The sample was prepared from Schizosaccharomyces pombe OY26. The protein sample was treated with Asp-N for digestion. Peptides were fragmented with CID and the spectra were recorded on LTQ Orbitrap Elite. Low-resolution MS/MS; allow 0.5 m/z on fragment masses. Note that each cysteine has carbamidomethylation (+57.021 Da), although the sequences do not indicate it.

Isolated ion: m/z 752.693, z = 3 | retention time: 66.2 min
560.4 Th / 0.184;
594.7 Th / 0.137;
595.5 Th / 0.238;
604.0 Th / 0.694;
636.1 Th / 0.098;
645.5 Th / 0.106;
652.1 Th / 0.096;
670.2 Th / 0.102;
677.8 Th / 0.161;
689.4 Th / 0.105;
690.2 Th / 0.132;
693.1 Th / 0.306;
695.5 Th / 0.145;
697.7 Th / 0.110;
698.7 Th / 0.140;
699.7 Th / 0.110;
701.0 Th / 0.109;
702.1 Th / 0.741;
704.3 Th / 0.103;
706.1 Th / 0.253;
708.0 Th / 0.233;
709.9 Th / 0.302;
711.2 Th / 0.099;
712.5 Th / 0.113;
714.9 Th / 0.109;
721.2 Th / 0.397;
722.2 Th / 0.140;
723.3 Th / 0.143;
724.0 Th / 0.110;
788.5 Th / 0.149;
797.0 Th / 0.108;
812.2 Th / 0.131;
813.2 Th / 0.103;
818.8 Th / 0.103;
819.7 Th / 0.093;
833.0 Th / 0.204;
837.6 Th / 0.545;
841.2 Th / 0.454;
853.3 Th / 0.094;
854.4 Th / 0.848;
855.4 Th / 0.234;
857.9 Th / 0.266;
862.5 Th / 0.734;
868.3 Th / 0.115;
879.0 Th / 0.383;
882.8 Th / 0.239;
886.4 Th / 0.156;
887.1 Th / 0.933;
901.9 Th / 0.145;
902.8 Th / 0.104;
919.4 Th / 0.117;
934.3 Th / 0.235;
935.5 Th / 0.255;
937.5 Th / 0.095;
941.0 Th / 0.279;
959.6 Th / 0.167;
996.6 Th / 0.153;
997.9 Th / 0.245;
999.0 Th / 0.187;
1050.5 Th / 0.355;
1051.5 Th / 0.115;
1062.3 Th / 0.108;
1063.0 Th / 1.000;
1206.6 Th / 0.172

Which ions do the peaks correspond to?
[(721.2, "y6"), (937.5, "y8 +SE"), (1206.6, "y11 +PTA"), (604.0, "y11^2+"), (702.1, "y13^2+ +PV"), (670.2, "b6"), (854.4, "b8 +AI"), (1050.5, "b10 +PV"), (997.9, "b19^2+"), (1063.0, "b20^2+ +E"), (919.4, "y8-H2O"), (723.3, "b7-H2O"), (704.3, "y6-NH3 or b14^2+"), (934.3, "b9-NH3 or b18^2+"), (722.2, "y6 iso1"), (855.4, "b8 iso1"), (1051.5, "b10 iso1")]

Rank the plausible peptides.
1. DNHTTTAIPVPTASETETKEN, 0.99

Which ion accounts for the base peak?
m/z 1063.0 corresponds to b20^2+, i.e. the first 20 residues (DNHTTTAIPVPTASETETKE), charge 2+.